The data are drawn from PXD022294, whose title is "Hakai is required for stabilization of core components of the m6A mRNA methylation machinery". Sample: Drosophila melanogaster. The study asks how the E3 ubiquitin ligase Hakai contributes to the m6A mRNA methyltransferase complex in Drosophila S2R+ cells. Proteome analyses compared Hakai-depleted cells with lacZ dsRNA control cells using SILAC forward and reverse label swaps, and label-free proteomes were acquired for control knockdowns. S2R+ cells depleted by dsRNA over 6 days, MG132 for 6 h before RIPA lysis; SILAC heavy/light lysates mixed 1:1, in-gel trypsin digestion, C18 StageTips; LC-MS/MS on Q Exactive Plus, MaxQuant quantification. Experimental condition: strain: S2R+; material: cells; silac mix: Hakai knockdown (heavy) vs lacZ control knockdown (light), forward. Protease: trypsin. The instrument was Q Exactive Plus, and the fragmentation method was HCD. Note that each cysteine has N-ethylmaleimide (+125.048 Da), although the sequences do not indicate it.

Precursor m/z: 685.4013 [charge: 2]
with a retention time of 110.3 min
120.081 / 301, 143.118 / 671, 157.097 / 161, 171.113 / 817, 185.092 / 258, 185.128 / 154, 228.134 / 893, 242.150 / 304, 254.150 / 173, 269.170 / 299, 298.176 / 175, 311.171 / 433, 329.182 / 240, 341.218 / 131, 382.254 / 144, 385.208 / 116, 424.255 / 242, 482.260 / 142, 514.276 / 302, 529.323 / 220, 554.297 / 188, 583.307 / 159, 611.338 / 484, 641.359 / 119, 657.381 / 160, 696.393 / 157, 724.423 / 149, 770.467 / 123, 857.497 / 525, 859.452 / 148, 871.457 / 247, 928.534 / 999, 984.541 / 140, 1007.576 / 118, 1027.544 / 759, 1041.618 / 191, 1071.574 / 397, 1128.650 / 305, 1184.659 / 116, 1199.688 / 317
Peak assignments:
928.534: y8
228.134: internal-IN
171.113: b2
143.118: a2
857.497: y7
311.171: b4-H2O
1199.688: y11
1128.650: y10
242.150: b3
120.081: imm(F)
269.170: y2
424.255: b5-H2O
329.182: b4
529.323: y4
1041.618: y9
657.381: y5
185.128: internal-IA
382.254: y3
770.467: y6
Proposed peptide: AVASIASLQFINK(+8) (0.99)
Mods: a heavy SILAC label on K13; Calculated mass: 1368.7856 Da; Precursor error: +1.7 ppm; Protein match: Tubulin-specific chaperone E (Tbce, A1Z6J5); Position in protein: 364-376; Protein's organism: Drosophila melanogaster; Measured neutral mass: 1368.788 Da; Stretches of unproven order: A1-V2, N12-K13